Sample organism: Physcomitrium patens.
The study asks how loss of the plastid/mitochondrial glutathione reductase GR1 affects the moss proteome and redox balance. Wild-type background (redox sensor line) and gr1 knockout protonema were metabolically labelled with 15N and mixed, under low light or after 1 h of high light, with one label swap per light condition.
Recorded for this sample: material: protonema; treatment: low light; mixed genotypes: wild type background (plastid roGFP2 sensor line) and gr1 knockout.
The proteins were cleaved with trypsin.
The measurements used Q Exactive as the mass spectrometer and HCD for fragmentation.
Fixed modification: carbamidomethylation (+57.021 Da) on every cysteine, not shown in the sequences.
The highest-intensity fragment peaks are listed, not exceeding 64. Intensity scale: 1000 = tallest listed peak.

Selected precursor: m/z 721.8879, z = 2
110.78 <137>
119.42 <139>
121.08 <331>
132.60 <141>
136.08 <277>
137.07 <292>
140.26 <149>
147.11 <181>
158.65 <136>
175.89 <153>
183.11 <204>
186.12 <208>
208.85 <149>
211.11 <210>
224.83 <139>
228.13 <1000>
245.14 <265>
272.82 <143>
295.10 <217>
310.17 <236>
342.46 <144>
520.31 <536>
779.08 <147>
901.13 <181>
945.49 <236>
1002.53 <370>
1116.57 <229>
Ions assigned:
| m/z | ion |
|---|---|
| 147.11 | y1 +K |
| 310.17 | y2 +Y |
| 520.31 | y4 +PL |
| 945.49 | y8 |
| 1002.53 | y9 +G |
| 1116.57 | y10 +N |
| 228.13 | b2 +IN |
| 211.11 | b2-NH3 |
| 136.08 | imm. Y |
Call: INVNGPQEAPLYK
Estimated confidence: 0.99
Elemental formula: C65H103N17O20; Intensity explained: 50%; Bond coverage: 7 of 12; Protein: Glutathione peroxidase (LOC112294686, A9SNN4); Protein positions: 104-116; Observed mass: 1441.761 Da; Stretches of unproven order: I1-N2, P6-A9, P10-L11